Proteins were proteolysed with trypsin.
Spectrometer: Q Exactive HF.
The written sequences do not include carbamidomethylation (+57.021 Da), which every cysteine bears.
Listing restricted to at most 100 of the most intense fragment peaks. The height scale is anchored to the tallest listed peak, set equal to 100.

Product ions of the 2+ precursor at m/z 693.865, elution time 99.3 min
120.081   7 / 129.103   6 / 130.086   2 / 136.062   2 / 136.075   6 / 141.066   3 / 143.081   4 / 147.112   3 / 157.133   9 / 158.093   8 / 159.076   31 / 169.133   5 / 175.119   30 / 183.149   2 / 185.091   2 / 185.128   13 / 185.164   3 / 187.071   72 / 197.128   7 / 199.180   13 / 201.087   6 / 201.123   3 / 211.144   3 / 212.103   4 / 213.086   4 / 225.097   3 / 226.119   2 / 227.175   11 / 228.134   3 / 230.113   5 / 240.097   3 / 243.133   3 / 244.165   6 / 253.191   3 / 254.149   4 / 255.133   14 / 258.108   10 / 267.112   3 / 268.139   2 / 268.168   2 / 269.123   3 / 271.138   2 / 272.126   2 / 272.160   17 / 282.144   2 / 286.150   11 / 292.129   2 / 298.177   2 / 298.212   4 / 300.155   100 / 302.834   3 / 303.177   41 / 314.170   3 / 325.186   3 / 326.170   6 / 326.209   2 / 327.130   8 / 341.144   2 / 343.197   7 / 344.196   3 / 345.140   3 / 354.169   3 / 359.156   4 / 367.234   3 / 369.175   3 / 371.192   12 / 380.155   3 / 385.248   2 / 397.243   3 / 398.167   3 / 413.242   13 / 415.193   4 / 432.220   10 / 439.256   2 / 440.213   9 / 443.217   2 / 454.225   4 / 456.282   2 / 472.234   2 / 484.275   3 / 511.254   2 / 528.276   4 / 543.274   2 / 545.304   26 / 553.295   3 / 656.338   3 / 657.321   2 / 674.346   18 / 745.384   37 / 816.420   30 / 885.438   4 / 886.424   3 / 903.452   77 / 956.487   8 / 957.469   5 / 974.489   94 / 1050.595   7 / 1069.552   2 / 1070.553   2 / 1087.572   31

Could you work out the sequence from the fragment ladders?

Precursor m/z = 693.865, charge = 2+, neutral mass = 1385.715 Da.

y ions, from the C-terminus, starting at water plus a proton (19.018):
y1 175.119: +156.101 = R
y2 303.177: +128.058 = Q
y3 432.220: +129.043 = E
y4 545.304: +113.084 = L/I
y5 674.346: +129.042 = E
y6 745.384: +71.038 = A
y7 816.420: +71.036 = A
y8 903.452: +87.032 = S
y9 974.489: +71.037 = A
y10 1087.572: +113.083 = L/I
Subtracting the last y ion from MH+: 299.15 = perhaps L/I + W (order unknown)

b ladder, read from the N-terminal end, beginning with a proton (1.007):
b? 187.071: +186.064 = perhaps W, or A + D, or E + G (order unknown)
b? 300.155: +113.084 = L/I
b? 413.242: +113.087 = L/I
b? 484.275: +71.033 = A

These singly charged ions give only part of the sequence: {186.064}LLASAAELEQR. L = Leu or Ile.

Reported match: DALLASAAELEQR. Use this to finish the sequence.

The gap of 186.064 is DA, calculated 186.064.
Total: 1385.715 Da calculated, 1385.715 Da from the precursor.

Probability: 0.99
Explained peaks:
- 143.081: AA internal
- 157.133: AL-CO internal
- 158.093: y1-NH3
- 159.076: a2
- 175.119: y1
- 185.128: AL internal
- 187.071: b2
- 199.180: LL-CO internal
- 201.087: AE internal
- 212.103: ASA-H2O internal
- 227.175: LL internal
- 230.113: ASA internal
- 240.097: EQ-H2O internal
- 243.133: EL internal
- 258.108: EQ internal
- 272.126: AAE internal
- 272.160: a3
- 282.144: b3-H2O
- 286.150: y2-NH3
- 298.212: ALL internal
- 300.155: b3
- 303.177: y2
- 314.170: AEL internal
- 343.197: LASA internal
- 359.156: SAAE internal
- 371.192: LEQ internal
- 413.242: b4
- 415.193: y3-NH3
- 432.220: y3
- 456.282: a5
- 484.275: b5
- 528.276: y4-NH3
- 545.304: y4
- 553.295: b6-H2O
- 656.338: y5-H2O
- 657.321: y5-NH3
- 674.346: y5
- 745.384: y6
- 816.420: y7
- 885.438: y8-H2O
- 886.424: y8-NH3
- 903.452: y8
- 956.487: y9-H2O
- 957.469: y9-NH3
- 974.489: y9
- 1070.553: y10-NH3
- 1087.572: y10